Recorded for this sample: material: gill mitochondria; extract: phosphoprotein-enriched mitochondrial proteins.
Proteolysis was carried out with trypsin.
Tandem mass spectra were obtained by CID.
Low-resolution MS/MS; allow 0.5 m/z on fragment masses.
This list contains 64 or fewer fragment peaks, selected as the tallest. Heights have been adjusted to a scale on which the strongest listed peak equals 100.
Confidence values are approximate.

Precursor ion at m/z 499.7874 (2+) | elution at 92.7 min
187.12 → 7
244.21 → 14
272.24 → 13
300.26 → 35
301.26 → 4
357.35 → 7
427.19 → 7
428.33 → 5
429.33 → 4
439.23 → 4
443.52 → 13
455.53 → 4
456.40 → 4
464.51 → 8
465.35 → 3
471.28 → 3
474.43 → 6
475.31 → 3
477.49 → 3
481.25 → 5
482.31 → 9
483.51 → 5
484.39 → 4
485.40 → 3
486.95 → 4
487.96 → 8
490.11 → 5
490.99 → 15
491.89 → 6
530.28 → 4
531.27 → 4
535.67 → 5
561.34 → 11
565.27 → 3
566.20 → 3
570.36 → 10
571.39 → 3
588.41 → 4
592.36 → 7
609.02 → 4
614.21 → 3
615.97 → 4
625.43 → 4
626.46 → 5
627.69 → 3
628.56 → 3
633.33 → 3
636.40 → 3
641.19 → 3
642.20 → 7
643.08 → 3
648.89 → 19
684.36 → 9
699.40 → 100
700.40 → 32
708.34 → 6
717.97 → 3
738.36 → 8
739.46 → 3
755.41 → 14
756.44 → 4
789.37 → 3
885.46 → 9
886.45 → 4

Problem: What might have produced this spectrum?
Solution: LWENVLPK, 0.99

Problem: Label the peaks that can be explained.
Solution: y2 = 244.21, y3 = 357.35, y4 = 456.40, y5 = 570.36, y6 = 699.40, y7 = 885.46, y7++ = 443.52, b2 = 300.26, b6 = 755.41, b6-NH3 = 738.36, a2 = 272.24, precursor-H2O++ = 490.99, y5 isotope = 571.39, y6 isotope = 700.40, b6-NH3 isotope = 739.46, b6 isotope = 756.44, y7 isotope = 886.45

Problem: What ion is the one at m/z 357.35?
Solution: It is y3 at m/z 357.35: the last 3 residues (LPK), charge 1+.

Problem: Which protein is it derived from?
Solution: RAP domain-containing protein (A0A8W8NFA8), residues 178 to 185.

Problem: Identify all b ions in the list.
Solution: b2 and b6.